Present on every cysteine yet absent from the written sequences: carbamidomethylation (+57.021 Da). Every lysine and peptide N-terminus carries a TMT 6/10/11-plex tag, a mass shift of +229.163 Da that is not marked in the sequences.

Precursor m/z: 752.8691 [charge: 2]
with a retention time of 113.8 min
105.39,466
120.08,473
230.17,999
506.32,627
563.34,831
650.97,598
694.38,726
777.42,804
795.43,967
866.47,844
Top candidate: YIGMTAVENMF
Probability: 0.99
Mods: only the fixed ones | Chemical formula: C65[13C]4H106N13[15N]O19S2 | Calculated monoisotopic mass: 1503.7305 Da | Backbone bonds with an ion: 5 of 10 | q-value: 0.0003 | Precursor neutral mass: 1503.724 Da | Order not fixed by the main ion series: Y1-I2, V7-F11
Fragment annotation:
105.39,466 ?
120.08,473 immonium F
230.17,999 whole tag
506.32,627 b2
563.34,831 b3
650.97,598 ?
694.38,726 b4
777.42,804 b5-H2O
795.43,967 b5
866.47,844 b6

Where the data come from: The sample analysed here came from Danio rerio. The sample: material: liver; time: 21 days exposure. Protein cleavage by trypsin. Analysis was carried out on Q Exactive.